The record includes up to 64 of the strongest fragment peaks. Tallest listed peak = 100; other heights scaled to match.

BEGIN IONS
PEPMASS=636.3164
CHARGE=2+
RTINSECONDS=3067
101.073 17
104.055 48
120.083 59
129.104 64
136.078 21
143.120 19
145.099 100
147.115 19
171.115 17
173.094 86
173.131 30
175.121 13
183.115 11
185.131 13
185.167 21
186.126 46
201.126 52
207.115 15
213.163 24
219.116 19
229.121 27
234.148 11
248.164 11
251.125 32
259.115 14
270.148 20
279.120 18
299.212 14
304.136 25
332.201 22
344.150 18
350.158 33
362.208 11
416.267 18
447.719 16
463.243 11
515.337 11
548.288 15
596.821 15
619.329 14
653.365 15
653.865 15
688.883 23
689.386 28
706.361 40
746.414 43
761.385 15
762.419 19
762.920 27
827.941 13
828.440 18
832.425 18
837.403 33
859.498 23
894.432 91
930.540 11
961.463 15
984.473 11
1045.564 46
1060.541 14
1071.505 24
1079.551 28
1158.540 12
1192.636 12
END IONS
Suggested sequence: LSSFMSAWQSK
Match confidence: 0.99
Modifications: none
Chemical formula: C57H86N14O17S
Monoisotopic mass: 1270.6016 Da
Precursor mass error: +13.1 ppm
Bonds covered: 10 of 10
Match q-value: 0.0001
Observed mass: 1270.618 Da
Order not shown by the fragments: none
Fragment annotation: 101.073 immonium Q | 104.055 immonium M | 120.083 immonium F | 129.104 y1-H2O | 147.115 y1 | 173.131 a2 | 183.115 b2-H2O | 201.126 b2 | 234.148 y2 | 270.148 b3-H2O | 362.208 y3 | 548.288 y4 | 619.329 y5 | 706.361 y6 | 837.403 y7 | 984.473 y8 | 1071.505 y9 | 1158.540 y10

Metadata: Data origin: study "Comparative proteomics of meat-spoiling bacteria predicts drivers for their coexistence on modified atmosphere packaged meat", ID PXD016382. Recorded for this sample: material: bacterial cells; medium: meat simulation medium; time: exponential growth phase. Protease used: trypsin. Setup: Q Exactive HF-X, HCD.